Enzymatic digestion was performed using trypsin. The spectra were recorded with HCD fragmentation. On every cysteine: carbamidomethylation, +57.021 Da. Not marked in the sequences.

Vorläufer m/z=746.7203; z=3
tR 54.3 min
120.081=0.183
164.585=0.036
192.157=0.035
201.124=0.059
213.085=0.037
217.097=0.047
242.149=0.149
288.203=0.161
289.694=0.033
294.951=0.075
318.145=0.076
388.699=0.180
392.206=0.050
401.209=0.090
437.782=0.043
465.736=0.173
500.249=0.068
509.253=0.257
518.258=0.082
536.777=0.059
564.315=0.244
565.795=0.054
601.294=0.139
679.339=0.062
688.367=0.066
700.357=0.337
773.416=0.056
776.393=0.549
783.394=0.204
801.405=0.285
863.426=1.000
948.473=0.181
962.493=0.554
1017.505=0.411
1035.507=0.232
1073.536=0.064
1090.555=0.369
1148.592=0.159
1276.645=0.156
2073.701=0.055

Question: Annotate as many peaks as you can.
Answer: {"y2 +LR": 288.20, "y4 +FE": 564.32, "y5 +D": 679.34, "y6 +P": 776.39, "y6(2+)": 388.70, "y7 +S": 863.43, "y8 +V": 962.49, "y9 +Q": 1090.56, "b5": 601.29, "b6 +V": 700.36, "b7 +T": 801.41, "b7(2+)": 401.21, "b8 +F": 948.47, "b9 +S": 1035.51, "b9(2+)": 518.26, "b10 +L": 1148.59, "b11 +Q": 1276.65, "b12(2+) +V": 688.37, "y9-NH3": 1073.54, "y9-H2O(2+)": 536.78, "b7-H2O": 783.39, "b7-H2O(2+)": 392.21, "b8-H2O(2+)": 465.74, "b9-H2O": 1017.51, "b9-H2O(2+)": 509.25, "b10-H2O(2+)": 565.80, "a7": 773.42, "internal-LS": 201.12, "internal-PD": 213.09, "internal-LQ": 242.15, "imm(F)": 120.08}

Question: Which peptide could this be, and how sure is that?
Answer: RDLSEVTFSLQVSPDFELR - secure

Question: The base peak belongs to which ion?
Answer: The ion observed at m/z 863.426 is y7. It represents the last 7 residues (SPDFELR), charge 1+.

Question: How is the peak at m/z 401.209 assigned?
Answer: The ion at m/z 401.209 is b7(2+), corresponding to the first 7 residues (RDLSEVT), charge 2+.

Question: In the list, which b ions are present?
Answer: b5, b6, b7, b8, b9, b10, b11 and b12.

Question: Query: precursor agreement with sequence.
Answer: theoretical_mz=746.7182; error=+2.8 ppm.